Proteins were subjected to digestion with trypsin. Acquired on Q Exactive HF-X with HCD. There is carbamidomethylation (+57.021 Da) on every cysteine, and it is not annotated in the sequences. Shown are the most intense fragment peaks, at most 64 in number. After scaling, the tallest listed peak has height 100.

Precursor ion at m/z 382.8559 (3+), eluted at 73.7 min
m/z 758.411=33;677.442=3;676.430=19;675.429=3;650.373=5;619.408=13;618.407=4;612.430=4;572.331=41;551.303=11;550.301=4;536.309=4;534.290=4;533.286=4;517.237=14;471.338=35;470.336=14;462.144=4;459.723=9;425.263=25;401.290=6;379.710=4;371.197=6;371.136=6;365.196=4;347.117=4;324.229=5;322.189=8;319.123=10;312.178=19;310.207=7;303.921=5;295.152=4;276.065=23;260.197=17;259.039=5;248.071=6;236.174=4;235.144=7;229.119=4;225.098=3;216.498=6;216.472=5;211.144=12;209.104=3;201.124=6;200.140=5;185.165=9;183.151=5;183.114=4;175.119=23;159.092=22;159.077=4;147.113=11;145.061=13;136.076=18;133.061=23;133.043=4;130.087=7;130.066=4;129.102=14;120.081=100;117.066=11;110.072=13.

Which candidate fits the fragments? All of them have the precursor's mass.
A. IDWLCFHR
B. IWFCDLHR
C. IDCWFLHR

Answer: C

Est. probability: 99%
Peak annotations: y1+ = 175.119, y2+ = 312.178, y3+ = 425.263, y4+ = 572.331, y5+ = 758.411, y5++ = 379.710, y6++ = 459.723, y7++ = 517.237, b2+ = 229.119, y2-NH3+ = 295.152, y5-NH3++ = 371.197, b3-H2O+ = 371.136, a2+ = 201.124, internal DC-CO = 248.071, internal DC = 276.065, internal CW-CO = 319.123, internal CW = 347.117, internal DCW = 462.144, Imm-H = 110.072, Imm-F = 120.081, Imm-C(cam) = 133.043, Imm-W = 159.092